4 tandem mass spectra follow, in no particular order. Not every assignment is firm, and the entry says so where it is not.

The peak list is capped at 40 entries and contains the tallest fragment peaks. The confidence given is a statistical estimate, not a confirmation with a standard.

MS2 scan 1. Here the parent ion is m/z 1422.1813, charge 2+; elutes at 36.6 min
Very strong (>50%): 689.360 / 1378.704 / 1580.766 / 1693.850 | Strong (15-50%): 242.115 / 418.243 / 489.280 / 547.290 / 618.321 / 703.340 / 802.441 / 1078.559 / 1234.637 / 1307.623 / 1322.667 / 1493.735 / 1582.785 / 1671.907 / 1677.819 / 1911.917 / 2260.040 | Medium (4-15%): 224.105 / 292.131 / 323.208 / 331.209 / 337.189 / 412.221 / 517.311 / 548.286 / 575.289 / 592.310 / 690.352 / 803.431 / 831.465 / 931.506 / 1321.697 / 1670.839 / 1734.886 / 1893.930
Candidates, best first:
* SAAPGSLGYQW[Dioxidation]LSDGSGVFEIAEASGVR | 0.90
Modifications: dioxidation on W11; Precursor mass error: +2.5 ppm
Annotation: 224.105 (internal-PGS-18), 242.115 (internal-PGS), 292.131 (internal-YQ), 331.209 (y3), 412.221 (internal-PGSLG), 418.243 (y4), 489.280 (y5), 575.289 (internal-PGSLGY), 618.321 (y6), 689.360 (y7), 802.441 (y8), 1078.559 (y10), 1234.637 (y12), 1307.623 (y25^2+), 1321.697 (y13), 1378.704 (y14), 1493.735 (y15), 1580.766 (y16), 1693.850 (y17), 1893.930 (y18-18), 1911.917 (y18), 2260.040 (y21)

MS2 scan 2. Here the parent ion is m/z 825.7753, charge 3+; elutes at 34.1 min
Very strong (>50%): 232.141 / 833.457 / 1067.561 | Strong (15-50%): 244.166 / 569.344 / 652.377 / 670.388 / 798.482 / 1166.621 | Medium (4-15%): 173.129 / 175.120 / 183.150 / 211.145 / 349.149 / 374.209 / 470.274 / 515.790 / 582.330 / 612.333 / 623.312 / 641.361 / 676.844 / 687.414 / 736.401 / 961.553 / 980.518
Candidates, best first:
* VRDVVTKYSNFVSFPLYLN[Deamidated]GR | 0.98
Modifications: deamidation on N19; Precursor mass error: +3.3 ppm
Annotation: 175.120 (y1), 183.150 (internal-PL-28), 211.145 (internal-PL), 232.141 (y2), 349.149 (internal-SNF), 374.209 (internal-PLY), 470.274 (b4), 515.790 (b9-18^2+), 569.344 (b5), 623.312 (y5), 652.377 (b6-18), 670.388 (b6), 736.401 (y6), 798.482 (b7), 833.457 (y7), 961.553 (b8), 980.518 (y8), 1067.561 (y9), 1166.621 (y10)

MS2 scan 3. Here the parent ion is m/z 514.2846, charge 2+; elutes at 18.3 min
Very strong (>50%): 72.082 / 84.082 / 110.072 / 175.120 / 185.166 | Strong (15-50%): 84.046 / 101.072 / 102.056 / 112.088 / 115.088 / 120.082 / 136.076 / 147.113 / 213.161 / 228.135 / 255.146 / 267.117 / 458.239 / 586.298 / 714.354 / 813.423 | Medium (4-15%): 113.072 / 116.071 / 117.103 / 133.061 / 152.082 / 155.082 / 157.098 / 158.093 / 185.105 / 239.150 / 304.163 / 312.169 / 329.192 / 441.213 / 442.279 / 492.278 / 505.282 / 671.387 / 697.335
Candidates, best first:
* [Formyl]-RTTAQLGPR | 0.80
Annotation: 84.046 (immonium Q-17), 101.072 (immonium Q), 112.088 (immonium R-17), 158.093 (y1-17), 175.120 (y1), 185.105 (b1), 255.146 (y2-17), 312.169 (y3-17), 329.192 (y3), 441.213 (b4-17), 442.279 (y4), 458.239 (b4), 505.282 (parent-18^2+), 586.298 (b5)

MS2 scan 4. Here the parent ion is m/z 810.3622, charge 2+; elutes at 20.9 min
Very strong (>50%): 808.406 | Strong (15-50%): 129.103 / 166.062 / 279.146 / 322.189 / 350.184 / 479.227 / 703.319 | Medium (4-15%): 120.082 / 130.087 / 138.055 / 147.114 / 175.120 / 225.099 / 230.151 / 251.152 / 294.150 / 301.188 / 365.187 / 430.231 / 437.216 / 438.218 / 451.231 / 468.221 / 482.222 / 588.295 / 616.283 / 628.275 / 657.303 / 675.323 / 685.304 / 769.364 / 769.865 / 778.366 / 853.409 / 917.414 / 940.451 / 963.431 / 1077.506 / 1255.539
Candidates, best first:
* [Formyl]-HLAEHSPYYEAM[Oxidation]K | 0.85
Modifications: formylation on the N-terminus and oxidation on M12; Precursor mass error: +0.8 ppm
Annotation: 129.103 (y1-18), 130.087 (y1-17), 147.114 (y1), 166.062 (b1), 225.099 (internal-HS), 230.151 (y2-64), 251.152 (a2), 279.146 (b2), 294.150 (y2), 301.188 (y3-64), 322.189 (a3), 350.184 (b3), 365.187 (y3), 430.231 (y4-64), 451.231 (a4), 479.227 (b4), 482.222 (b8^2+), 588.295 (a5), 616.283 (b5), 628.275 (b10^2+), 675.323 (a6), 685.304 (b6-18), 703.319 (b6), 778.366 (parent-64^2+), 853.409 (y7-64), 917.414 (y7), 940.451 (y8-64), 963.431 (b8), 1077.506 (y9-64), 1255.539 (b10)

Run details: The sample analysed here came from Homo sapiens. Cleavage enzyme: trypsin. Spectra were acquired by HCD fragmentation; the instrument was Q Exactive.